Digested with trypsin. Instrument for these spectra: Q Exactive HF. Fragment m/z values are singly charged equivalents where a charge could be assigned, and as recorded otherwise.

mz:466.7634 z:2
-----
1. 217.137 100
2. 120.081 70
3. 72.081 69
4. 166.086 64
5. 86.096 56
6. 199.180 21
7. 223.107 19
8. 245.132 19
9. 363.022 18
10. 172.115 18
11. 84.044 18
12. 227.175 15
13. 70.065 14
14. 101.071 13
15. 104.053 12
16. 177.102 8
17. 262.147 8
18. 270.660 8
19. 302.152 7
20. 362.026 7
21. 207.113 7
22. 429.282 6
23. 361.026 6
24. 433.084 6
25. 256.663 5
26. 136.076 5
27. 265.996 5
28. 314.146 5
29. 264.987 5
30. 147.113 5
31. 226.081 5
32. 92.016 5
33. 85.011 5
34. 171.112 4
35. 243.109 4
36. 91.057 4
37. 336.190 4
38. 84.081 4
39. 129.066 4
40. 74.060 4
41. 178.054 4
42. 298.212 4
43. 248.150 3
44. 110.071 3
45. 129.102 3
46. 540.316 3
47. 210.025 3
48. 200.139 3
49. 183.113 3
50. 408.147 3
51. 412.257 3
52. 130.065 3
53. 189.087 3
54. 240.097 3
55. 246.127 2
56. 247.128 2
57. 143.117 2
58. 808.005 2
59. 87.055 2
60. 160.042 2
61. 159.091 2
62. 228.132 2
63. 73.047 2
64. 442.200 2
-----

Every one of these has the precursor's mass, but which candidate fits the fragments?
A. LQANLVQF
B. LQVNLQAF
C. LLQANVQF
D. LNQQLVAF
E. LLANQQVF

Selected: E, LLANQQVF.

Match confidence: 95%
Labelled peaks: y1 = 166.086, b2 = 227.175, b3 = 298.212, b4 = 412.257, b5 = 540.316, a2 = 199.180, internal QV-CO = 200.139, internal QV = 228.132, internal NQ = 243.109, internal ANQ = 314.146, internal ANQQ = 442.200, Imm-V = 72.081, Imm-Q-NH3 = 84.044, Imm-L/I = 86.096, Imm-N = 87.055, Imm-Q = 101.071, Imm-F = 120.081